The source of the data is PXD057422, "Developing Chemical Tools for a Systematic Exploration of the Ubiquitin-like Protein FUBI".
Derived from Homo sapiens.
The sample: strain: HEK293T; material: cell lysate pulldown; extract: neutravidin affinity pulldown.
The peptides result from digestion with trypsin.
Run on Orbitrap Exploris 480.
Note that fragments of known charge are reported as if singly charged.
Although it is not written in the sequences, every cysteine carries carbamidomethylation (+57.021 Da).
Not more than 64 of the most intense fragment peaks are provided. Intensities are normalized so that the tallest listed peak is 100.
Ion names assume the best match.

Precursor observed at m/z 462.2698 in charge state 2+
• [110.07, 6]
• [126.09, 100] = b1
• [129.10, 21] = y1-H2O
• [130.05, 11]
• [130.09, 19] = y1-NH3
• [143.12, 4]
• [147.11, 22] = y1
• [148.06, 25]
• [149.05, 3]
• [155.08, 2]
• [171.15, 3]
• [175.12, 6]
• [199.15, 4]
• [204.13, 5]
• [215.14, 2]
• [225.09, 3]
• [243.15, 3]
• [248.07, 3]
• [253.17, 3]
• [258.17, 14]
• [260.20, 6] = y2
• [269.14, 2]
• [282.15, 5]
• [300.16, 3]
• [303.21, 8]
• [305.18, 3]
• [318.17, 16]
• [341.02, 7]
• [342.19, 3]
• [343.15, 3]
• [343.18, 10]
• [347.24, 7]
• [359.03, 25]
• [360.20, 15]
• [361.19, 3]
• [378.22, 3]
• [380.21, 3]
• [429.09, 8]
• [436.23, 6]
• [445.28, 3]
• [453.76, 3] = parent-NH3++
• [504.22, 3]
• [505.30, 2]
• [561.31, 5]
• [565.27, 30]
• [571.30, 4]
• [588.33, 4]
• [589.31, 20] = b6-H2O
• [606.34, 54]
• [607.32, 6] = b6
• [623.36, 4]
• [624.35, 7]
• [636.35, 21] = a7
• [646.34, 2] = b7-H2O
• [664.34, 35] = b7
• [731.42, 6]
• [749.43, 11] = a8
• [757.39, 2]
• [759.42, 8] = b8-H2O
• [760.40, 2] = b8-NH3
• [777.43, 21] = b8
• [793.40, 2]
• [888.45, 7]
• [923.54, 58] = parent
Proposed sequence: [Delta:H(2)C(2)]-VQAQGPGLK, low, 40%